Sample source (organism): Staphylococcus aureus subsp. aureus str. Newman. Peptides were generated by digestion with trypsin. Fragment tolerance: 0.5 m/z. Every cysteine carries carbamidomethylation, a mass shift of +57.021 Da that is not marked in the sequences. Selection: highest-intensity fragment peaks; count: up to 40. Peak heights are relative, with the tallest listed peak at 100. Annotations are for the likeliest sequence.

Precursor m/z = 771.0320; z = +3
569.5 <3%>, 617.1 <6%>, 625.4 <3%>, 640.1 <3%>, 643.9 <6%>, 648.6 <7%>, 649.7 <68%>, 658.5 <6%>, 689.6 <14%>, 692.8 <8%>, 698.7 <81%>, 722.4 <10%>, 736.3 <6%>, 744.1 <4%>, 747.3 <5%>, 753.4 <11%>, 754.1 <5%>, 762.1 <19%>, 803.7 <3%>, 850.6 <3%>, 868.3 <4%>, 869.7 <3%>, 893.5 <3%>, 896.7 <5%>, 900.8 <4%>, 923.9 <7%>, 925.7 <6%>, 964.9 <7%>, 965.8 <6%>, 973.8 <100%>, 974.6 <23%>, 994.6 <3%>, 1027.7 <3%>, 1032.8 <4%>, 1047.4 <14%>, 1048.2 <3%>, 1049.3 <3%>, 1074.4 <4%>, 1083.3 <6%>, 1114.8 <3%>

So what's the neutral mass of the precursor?
(m/z − 1.00728) × 3 = 2310.074 Da.

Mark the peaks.
625.4: y(10)²⁺; 649.7: y(16)³⁺; 689.6: y(11)²⁺; 698.7: y(17)³⁺; 722.4: y(18)³⁺ or b(18)³⁺; 973.8: y(16)²⁺; 1047.4: y(17)²⁺

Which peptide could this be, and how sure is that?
{"FAFPNELDKQQCHYDAVTK": "99%"}

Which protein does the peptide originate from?
Nitroreductase family protein (NWMN_0773, A0A0H3KBN0), residues 66 to 84.

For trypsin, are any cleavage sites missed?
missed=1; after K9.

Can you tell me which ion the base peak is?
The ion y(16)²⁺ accounts for m/z 973.8: the last 16 residues (PNELDKQQCHYDAVTK), charge 2+.